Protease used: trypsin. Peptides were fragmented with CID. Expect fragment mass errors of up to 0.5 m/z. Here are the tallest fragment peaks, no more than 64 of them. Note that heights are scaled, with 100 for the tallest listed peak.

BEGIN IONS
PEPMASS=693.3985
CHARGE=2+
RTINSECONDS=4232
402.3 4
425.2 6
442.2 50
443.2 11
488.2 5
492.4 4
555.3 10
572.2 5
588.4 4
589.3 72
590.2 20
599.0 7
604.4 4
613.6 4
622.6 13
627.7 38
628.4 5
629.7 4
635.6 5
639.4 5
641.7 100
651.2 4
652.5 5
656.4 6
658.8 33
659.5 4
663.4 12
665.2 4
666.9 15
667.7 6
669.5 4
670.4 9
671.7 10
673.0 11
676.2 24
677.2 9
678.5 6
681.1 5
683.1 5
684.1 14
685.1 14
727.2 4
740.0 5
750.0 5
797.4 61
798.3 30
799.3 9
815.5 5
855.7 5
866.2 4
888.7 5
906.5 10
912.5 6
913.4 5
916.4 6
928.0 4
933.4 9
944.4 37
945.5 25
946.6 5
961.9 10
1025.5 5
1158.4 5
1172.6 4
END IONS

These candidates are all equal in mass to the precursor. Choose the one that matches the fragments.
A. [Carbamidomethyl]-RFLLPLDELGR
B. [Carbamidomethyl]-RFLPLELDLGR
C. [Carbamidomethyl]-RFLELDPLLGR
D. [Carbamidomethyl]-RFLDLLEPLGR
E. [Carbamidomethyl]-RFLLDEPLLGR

D, which is [Carbamidomethyl]-RFLDLLEPLGR. b and y ions with a match: 7 for A, 5 for B, 5 for C, 9 for D and 6 for E.

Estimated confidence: 85%
Peaks accounted for: 589.3 b4, 797.4 y7, 442.2 y4, 944.4 b7, 798.3 y7 M+1, 945.5 b7 M+1, 590.2 b4 M+1, 443.2 y4 M+1, 425.2 y4-NH3, 916.4 a7, 912.5 y8, 1025.5 y9, 815.5 b6, 572.2 b4-NH3, 1172.6 y10